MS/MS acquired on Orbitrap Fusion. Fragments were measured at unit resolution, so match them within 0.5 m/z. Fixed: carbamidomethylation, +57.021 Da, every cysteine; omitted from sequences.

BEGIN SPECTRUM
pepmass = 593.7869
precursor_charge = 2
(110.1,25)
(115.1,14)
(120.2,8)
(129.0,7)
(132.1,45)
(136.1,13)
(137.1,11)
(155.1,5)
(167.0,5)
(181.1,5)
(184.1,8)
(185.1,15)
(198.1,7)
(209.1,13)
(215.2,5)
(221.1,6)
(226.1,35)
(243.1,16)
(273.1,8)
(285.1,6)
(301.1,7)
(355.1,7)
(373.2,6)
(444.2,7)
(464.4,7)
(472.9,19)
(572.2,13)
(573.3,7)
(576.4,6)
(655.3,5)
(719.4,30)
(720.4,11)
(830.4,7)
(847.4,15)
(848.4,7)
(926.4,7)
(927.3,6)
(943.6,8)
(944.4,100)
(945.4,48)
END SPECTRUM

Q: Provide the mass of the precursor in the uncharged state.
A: 1185.559 Da, i.e. (m/z − 1.00728) × 2.

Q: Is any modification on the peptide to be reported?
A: Yes; a heavy SILAC label on R9.

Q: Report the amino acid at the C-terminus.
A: R (arginine).

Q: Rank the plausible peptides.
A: NQPQFQQMR[+10.0083], 99%

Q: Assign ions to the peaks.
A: {"y1+": 185.1, "y3+": 444.2, "y4+": 572.2, "y5+": 719.4, "y6+": 847.4, "y7+": 944.4, "y7++": 472.9, "b2+": 243.1, "y1-H2O+": 167.0, "y6-NH3+": 830.4, "y7-H2O+": 926.4, "b2-NH3+": 226.1, "a2+": 215.2, "immonium F": 120.2, "y5+ M+1": 720.4, "y6+ M+1": 848.4, "y7+ M+1": 945.4}

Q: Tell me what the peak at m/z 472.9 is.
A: m/z 472.9 corresponds to y7++, i.e. the last 7 residues (PQFQQMR), charge 2+.

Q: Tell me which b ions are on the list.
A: b2.

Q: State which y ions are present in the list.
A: y1, y3, y4, y5, y6 and y7.